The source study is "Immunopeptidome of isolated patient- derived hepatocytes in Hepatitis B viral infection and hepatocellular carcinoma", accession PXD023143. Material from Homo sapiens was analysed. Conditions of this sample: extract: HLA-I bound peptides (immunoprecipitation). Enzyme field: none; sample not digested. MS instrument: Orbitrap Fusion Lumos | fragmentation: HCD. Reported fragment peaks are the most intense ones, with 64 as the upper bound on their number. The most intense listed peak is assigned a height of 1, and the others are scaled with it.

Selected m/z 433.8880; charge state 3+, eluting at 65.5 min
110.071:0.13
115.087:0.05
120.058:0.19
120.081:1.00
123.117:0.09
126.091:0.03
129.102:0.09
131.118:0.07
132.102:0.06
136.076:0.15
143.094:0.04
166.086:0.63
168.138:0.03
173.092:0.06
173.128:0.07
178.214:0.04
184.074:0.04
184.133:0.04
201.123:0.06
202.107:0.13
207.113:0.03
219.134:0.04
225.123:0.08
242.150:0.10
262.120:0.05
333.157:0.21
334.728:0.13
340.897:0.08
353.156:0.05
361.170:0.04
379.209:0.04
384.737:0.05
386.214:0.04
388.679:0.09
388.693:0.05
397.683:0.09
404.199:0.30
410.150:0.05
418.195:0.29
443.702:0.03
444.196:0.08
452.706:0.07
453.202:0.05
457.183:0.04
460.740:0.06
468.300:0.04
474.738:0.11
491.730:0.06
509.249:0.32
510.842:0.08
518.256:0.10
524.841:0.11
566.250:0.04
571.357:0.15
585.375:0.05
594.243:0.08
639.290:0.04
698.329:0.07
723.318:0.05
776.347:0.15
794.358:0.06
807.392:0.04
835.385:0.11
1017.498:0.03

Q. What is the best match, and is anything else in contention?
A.
1. LQHDFGHLSVF, probability 99%

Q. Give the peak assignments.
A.
120.081,imm F
166.086,y1
509.249,b9-H2O²⁺
418.195,b7²⁺
110.071,imm H
474.738,b8²⁺
835.385,b7
242.150,b2
518.256,b9²⁺
225.123,b2-NH3
173.128,int LS-CO
698.329,b6
201.123,int LS
807.392,a7
457.183,int HDFG
379.209,b3
1017.498,b9-H2O

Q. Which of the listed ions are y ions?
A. y1.

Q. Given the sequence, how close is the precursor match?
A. The mass error is +1.1 ppm, as the calculated m/z is 433.8875.